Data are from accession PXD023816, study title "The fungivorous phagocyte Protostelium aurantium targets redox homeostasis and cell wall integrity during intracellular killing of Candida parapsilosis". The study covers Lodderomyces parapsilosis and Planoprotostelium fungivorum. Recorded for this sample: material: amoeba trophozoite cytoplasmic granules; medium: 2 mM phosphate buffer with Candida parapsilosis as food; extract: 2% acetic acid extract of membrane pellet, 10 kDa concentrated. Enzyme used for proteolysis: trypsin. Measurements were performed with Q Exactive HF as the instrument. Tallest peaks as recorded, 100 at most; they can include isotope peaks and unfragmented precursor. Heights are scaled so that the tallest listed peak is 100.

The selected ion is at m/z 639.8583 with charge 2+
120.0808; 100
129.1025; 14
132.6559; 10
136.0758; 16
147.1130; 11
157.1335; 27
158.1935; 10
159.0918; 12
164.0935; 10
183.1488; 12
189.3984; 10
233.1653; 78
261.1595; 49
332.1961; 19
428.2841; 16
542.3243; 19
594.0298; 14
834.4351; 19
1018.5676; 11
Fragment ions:
147.11,y1
428.28,y4
542.32,y6
834.44,y8
1018.57,y10
261.16,b2
332.20,b3
129.10,y1-H2O
233.17,a2
120.08,imm F
136.08,imm Y
Ranking:
1) FLAIEYGGPLAK (confidence 99%)
Molecular formula: C62H95N13O16; Theoretical neutral mass: 1277.7020 Da; Matched intensity: 77%; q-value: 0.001